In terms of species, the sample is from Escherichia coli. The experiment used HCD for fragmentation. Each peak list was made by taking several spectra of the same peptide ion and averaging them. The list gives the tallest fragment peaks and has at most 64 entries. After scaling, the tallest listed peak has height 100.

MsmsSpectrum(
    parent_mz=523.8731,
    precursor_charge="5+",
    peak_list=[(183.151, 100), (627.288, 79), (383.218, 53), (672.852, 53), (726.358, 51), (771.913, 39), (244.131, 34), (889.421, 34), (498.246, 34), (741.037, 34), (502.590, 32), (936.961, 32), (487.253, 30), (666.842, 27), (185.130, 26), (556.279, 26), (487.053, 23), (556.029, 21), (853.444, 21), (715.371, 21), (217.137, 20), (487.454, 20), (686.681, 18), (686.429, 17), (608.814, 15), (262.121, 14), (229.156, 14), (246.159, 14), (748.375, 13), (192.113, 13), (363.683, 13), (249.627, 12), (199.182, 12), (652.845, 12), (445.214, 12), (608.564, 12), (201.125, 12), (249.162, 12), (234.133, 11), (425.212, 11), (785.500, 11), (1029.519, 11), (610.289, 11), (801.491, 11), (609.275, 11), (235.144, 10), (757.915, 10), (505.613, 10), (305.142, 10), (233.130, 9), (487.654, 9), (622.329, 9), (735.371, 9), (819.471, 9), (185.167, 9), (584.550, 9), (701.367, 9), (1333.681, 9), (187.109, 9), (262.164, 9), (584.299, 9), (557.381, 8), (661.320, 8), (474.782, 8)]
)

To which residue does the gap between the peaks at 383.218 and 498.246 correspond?
The gap is 115.028, which matches aspartate (D), residue mass 115.027.

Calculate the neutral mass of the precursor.
Computed: 2614.329 Da. Method: (m/z − 1.00728) × 5.

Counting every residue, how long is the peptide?
The peptide has 22 residues.

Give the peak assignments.
246.16 (y(2)); 383.22 (y(3)); 192.11 (y(3)^2); 498.25 (y(4)); 249.63 (y(4)^2); 627.29 (y(5)); 726.36 (y(6)); 363.68 (y(6)^2); 889.42 (y(7)); 445.21 (y(7)^2); 936.96 (y(15)^2); 1029.52 (y(17)^2); 686.68 (y(17)^3); 741.04 (y(18)^3); 487.05 (y(20)^5); 185.13 (b(2)); 609.28 (y(5)-H2O); 305.14 (y(5)-H2O^2); 487.25 (y(20)^5+i); 487.45 (y(20)^5+2i); 487.65 (y(20)^5+3i)

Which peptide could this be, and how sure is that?
ALPIYGKGDQIRDWLYVEDHAR
Assignment confidence: confident